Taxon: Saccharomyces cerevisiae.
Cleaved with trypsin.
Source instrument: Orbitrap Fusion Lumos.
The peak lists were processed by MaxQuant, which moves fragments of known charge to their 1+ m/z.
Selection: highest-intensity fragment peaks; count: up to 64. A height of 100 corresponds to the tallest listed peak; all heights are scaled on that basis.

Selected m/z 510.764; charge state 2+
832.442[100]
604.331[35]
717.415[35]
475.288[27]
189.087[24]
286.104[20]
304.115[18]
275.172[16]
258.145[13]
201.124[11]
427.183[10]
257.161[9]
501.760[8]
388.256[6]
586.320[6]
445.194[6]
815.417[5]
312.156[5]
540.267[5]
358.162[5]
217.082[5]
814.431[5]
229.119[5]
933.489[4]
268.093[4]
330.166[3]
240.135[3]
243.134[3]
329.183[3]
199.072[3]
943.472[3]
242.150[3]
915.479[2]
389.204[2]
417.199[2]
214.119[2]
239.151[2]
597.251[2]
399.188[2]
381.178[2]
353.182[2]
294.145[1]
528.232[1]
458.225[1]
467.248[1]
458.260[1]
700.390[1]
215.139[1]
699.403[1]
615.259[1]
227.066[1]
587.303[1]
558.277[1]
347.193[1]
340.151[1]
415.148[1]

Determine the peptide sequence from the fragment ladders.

The precursor at m/z 510.764, charge 2+, has a neutral mass of 1019.513 Da.

Reading the y ions from the C-terminus, with water plus a proton (19.018) as the start:
y2 275.172: +256.154 = a gap that could be K + Q
y3 388.256: +113.084 = L/I
y4 475.288: +87.032 = S
y5 604.331: +129.043 = E
y6 717.415: +113.084 = L/I
y7 832.442: +115.027 = D
y8 933.489: +101.047 = T
Beyond the last y ion, up to the whole peptide (MH+): 87.03 = S

b series, read from the N-terminus, beginning at a proton (1.007):
b2 189.087: +188.080 = a gap that could be G + M, or S + T
b3 304.115: +115.028 = D
b4 417.199: +113.084 = L/I

Partial sequence: STDLESL[256.154 Da]. Read L as L or I.

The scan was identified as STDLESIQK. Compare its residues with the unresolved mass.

- QK: calculated 256.154, observed 256.154
The whole peptide comes to 1019.514 Da, against 1019.513 measured.

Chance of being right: 99%
Ions assigned: [(189.09, "b2"), (199.07, "int TD-H2O"), (201.12, "int SI"), (215.14, "int LE-CO"), (217.08, "int TD"), (229.12, "int DL"), (242.15, "int IQ"), (243.13, "int LE"), (257.16, "y2-H2O"), (258.15, "y2-NH3"), (275.17, "y2"), (286.10, "b3-H2O"), (304.12, "b3"), (312.16, "int TDL-H2O"), (329.18, "int SIQ"), (330.17, "int TDL"), (340.15, "int DLE-H2O"), (358.16, "int DLE"), (388.26, "y3"), (389.20, "a4"), (399.19, "b4-H2O"), (417.20, "b4"), (445.19, "int DLES"), (458.23, "int ESIQ"), (458.26, "y4-NH3"), (467.25, "y8 2+"), (475.29, "y4"), (501.76, "precursor-H2O 2+"), (528.23, "b5-H2O"), (586.32, "y5-H2O"), (587.30, "y5-NH3"), (604.33, "y5"), (615.26, "b6-H2O"), (699.40, "y6-H2O"), (700.39, "y6-NH3"), (717.42, "y6"), (814.43, "y7-H2O"), (815.42, "y7-NH3"), (832.44, "y7"), (915.48, "y8-H2O"), (933.49, "y8")]